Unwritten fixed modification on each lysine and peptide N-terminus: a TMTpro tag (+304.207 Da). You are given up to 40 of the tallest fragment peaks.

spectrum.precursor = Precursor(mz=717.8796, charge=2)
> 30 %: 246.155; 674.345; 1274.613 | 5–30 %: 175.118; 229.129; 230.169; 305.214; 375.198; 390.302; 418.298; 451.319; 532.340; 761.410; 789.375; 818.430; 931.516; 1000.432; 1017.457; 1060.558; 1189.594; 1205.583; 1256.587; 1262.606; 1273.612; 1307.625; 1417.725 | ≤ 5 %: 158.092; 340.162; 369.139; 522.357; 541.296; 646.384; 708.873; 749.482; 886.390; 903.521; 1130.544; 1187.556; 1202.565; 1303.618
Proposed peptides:
1. LNNDGLEEAR 0.99
Modified residues: only the fixed ones | Monoisotopic mass: 1433.7435 Da | Mass error: +0.8 ppm | Source protein: Bisphosphoglycerate mutase (Bpgm, P15327) | Location: 30-39
Ions assigned: 175.118 is y1, 246.155 is y2, 375.198 is y3, 674.345 is y6, 789.375 is y7, 1017.457 is y9, 418.298 is b1, 532.340 is b2, 646.384 is b3, 761.410 is b4, 818.430 is b5, 931.516 is b6, 1060.558 is b7, 1189.594 is b8, 158.092 is y1-17, 229.129 is y2-17, 886.390 is y8-17, 1000.432 is y9-17, 390.302 is a1, 903.521 is a6, 708.873 is precursor-18^2, 305.214 is intact tag

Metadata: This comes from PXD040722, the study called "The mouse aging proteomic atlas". The biological material was derived from Mus musculus. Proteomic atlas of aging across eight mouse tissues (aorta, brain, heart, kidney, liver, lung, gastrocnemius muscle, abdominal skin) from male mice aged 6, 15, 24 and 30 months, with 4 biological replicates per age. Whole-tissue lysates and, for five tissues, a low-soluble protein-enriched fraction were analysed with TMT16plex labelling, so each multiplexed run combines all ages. The sample: strain: C57BL/6J; genotype: wild type; mixed in run: ages 6, 15, 24 and 30 months. The proteins had been digested by trypsin. Spectra were acquired on Orbitrap Fusion Lumos.